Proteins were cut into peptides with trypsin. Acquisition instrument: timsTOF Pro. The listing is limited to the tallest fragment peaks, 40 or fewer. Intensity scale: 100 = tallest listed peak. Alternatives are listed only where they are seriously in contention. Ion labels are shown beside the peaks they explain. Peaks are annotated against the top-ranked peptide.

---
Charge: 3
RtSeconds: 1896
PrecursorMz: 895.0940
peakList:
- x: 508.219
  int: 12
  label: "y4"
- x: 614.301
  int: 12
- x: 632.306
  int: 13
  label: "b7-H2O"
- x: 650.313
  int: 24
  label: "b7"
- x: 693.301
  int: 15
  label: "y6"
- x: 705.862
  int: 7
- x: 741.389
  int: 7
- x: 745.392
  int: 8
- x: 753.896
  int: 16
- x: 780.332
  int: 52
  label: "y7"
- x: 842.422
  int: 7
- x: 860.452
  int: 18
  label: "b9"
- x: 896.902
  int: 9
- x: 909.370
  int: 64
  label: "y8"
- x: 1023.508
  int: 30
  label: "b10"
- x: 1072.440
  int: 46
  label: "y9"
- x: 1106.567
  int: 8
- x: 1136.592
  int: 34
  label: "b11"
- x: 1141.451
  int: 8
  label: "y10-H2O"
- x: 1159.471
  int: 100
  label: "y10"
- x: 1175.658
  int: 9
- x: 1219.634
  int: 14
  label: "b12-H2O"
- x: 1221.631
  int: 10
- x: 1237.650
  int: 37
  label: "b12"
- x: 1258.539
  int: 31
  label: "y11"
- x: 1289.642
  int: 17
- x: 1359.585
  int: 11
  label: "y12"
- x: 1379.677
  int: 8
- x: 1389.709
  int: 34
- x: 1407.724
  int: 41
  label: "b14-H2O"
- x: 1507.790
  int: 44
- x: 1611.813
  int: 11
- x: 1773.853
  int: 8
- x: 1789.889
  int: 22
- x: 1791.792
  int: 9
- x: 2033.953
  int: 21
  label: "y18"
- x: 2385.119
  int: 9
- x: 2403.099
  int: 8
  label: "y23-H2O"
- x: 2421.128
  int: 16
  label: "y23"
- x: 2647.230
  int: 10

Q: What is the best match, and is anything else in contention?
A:
#1 VYGAGTTPLYLTSTVSYESNANSC[Carbamidomethyl]K: 99%